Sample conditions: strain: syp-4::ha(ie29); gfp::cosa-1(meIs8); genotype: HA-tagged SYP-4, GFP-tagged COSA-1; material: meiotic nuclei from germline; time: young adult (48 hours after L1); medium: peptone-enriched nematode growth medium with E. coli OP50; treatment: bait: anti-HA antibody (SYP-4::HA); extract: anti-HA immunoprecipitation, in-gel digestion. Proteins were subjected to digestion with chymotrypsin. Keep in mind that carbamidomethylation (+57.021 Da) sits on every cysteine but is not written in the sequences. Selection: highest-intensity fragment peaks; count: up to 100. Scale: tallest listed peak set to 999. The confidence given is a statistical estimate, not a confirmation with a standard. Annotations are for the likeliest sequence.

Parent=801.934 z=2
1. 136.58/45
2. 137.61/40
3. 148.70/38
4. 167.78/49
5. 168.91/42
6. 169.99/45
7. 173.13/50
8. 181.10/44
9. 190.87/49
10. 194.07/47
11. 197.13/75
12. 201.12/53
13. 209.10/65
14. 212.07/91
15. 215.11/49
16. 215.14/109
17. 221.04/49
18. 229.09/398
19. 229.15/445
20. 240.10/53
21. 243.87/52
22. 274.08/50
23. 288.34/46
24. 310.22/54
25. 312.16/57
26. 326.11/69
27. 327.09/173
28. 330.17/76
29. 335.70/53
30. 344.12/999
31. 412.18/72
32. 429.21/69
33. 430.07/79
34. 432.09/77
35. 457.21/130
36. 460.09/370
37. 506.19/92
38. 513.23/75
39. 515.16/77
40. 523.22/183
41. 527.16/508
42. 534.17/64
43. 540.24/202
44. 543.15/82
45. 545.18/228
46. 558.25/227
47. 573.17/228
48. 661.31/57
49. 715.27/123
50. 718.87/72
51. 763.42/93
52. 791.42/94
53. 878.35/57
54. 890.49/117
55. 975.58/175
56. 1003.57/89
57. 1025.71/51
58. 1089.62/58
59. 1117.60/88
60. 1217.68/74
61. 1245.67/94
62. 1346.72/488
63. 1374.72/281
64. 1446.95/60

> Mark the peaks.
229.15: y2
240.10: b2
412.18: internal-GQEP
661.31: b6-NH3
763.42: a7
791.42: b7
890.49: b8
975.58: a9
1003.57: b9
1089.62: a11
1117.60: b11
1217.68: a12
1245.67: b12
1346.72: y13-NH3
1374.72: b13

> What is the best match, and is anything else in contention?
#1 (-17.03)-QQRPQGIVIGGQEPL 0.99

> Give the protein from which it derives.
Polyadenylate-binding protein (Q17350), residues 555 to 569 (other genes whose proteins hold it: 1).

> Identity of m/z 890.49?
The peak at m/z 890.49 is assigned to b8, which represents the first 8 residues (QQRPQGIV), charge 1+.

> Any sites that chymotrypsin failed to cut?
No, none.

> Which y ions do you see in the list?
y2.